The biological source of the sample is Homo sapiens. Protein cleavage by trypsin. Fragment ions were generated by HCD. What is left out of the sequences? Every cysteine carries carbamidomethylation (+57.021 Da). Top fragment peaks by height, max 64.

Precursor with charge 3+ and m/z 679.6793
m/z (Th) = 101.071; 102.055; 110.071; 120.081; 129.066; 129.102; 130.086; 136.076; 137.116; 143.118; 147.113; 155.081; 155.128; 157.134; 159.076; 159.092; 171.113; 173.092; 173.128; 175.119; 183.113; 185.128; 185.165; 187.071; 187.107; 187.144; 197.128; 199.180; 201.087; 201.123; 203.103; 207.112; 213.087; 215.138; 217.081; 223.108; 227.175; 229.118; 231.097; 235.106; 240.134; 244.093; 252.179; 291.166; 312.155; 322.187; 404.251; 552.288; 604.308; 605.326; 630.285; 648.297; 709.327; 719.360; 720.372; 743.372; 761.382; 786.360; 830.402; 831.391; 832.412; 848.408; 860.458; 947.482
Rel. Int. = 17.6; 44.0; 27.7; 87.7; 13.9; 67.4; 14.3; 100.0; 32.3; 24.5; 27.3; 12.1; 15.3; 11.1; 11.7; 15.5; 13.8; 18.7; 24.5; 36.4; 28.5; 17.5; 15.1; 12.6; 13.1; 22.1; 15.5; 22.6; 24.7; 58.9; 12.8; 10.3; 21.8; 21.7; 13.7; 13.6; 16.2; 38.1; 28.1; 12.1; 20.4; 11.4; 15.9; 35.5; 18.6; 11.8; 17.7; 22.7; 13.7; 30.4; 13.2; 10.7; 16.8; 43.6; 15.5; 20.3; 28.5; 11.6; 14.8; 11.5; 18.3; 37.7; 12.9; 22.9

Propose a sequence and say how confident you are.
Q[Deamidated]KGADFLVTEVENGGSLGSK, probability 99%

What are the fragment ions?
y1+ +K (147.113); y3+ +GS (291.166); y4+ +L (404.251); y7+ +GGS (605.326); y8+ +N (719.360); y9+ +E (848.408); y10+ +V (947.482); b6+ (648.297); b7+ +L (761.382); b8+ +V (860.458); y1-H2O+ (129.102); y1-NH3+ (130.086); y9-H2O+ (830.402); y9-NH3+ (831.391); b2-H2O+ (240.134); b6-H2O+ (630.285); b7-H2O+ (743.372); a1+ (102.055); internal-GAD (244.093); immonium F (120.081)